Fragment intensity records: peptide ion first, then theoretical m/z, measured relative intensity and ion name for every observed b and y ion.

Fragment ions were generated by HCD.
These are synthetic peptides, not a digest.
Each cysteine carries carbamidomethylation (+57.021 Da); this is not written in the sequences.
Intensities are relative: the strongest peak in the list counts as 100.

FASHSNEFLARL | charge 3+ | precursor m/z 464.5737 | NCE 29
132.102:11 <y1>, 219.113:7 <b2>,
236.666:3 <y4²⁺>, 288.203:5 <y2>,
310.200:2 <y5²⁺>, 322.643:2 <b6²⁺>,
359.240:54 <y3>, 387.164:6 <b7²⁺>,
443.204:3 <b4>, 472.324:100 <y4>,
530.236:3 <b5>, 543.788:12 <y9²⁺>,
587.304:14 <y10²⁺>, 619.393:26 <y5>,
622.823:21 <y11²⁺>, 644.279:5 <b6>,
748.435:5 <y6>, 773.321:25 <b7>,
862.478:6 <y7>, 920.390:4 <b8>,
949.510:14 <y8>

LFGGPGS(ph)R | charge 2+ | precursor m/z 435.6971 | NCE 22
175.119:3 <y1>, 248.599:3 <y4²⁺>,
261.160:44 <b2>, 318.181:7 <b3>,
375.203:4 <b4>, 379.155:13 <y7²⁺>,
496.192:8 <y4>, 553.213:7 <y5>,
610.234:100 <y6>, 757.303:18 <y7>

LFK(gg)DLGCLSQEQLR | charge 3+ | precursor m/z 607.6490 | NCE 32
175.119:11 <y1>, 261.160:6 <b2>,
288.203:6 <y2>, 366.208:1 <b5²⁺>,
380.701:2 <y6²⁺>, 416.262:14 <y3>,
474.734:2 <b7²⁺>, 503.298:7 <b3>,
531.276:1 <b8²⁺>, 545.304:41 <y4>,
618.325:6 <b4>, 673.363:39 <y5>,
731.409:7 <b5>, 760.395:100 <y6>,
780.894:5 <y12²⁺>, 788.430:8 <b6>,
854.428:3 <y13²⁺>, 873.479:28 <y7>,
948.461:18 <b7>, 1033.510:5 <y8>,
1061.545:2 <b8>, 1090.531:8 <y9>,
1203.615:4 <y10>, 1318.642:4 <y11>

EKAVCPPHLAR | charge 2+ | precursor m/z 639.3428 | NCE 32
175.119:15 <y1>, 246.156:3 <y2>,
258.145:17 <b2>, 329.182:24 <b3>,
345.706:8 <y6²⁺>, 359.240:4 <y3>,
425.721:5 <y7²⁺>, 428.250:10 <b4>,
496.299:4 <y4>, 510.774:3 <y9²⁺>,
516.768:44 <b9²⁺>, 574.821:12 <y10²⁺>,
588.281:6 <b5>, 593.352:14 <y5>,
690.405:100 <y6>, 850.435:72 <y7>,
949.504:40 <y8>, 1020.541:52 <y9>